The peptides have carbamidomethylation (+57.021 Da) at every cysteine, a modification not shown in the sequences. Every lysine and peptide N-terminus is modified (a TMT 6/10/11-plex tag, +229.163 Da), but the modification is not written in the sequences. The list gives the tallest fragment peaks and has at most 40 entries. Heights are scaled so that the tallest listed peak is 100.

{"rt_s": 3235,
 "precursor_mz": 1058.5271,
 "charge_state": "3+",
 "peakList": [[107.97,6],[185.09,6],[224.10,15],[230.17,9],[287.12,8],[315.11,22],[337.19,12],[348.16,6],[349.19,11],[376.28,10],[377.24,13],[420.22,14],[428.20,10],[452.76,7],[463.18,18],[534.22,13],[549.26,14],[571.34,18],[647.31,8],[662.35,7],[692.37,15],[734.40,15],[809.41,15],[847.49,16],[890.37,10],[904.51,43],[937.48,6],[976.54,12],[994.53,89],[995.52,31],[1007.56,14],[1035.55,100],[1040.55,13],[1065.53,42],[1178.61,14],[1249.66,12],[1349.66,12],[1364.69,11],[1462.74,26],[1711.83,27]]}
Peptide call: GQGVYLGMPGCLP[Oxidation]AYDALAGQFIEASSR 99%
Molecular formula: C137[13C]4H218N35[15N]O43S2
Precursor error: +2.2 ppm
Share of listed intensity explained: 67%
Cleavages seen: 17 of 27
Protein match: Endoplasmic reticulum resident protein 29 (Erp29, P52555)
Position in protein: 147-174
Taxon: Rattus norvegicus
Observed mass: 3172.559 Da
Order not fixed by the main ion series: G1-V4, P9-C11, P13-Y15, A19-G20, S26-R28
Ion assignments: y3 +SSR at 349.19; y4 +A at 420.22; y5 +E at 549.26; y6 +I at 662.35; y7 +F at 809.41; y8 +Q at 937.48; y10 +AG at 1065.53; y11 +L at 1178.61; y12 +A at 1249.66; y13 +D at 1364.69; y16 +P[Oxidation]AY at 1711.83; b4 at 571.34; b5 +Y at 734.40; b6 +L at 847.49; b7 +G at 904.51; b8 +M at 1035.55; b11 +PGC at 1349.66; b12 +L at 1462.74; a8 at 1007.56; int P[Oxidation]A at 185.09; int PGC at 315.11; int P[Oxidation]AY at 348.16; int PGCL at 428.20; int P[Oxidation]AYD at 463.18; int P[Oxidation]AYDA at 534.22; cleaved tag at 230.17

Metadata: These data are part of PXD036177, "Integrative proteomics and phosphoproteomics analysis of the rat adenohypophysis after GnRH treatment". The sample comes from Rattus norvegicus. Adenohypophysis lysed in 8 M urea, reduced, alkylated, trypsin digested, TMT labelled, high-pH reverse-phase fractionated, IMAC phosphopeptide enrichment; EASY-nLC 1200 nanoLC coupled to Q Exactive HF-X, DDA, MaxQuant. The digestion used trypsin. Precursors were fragmented using HCD.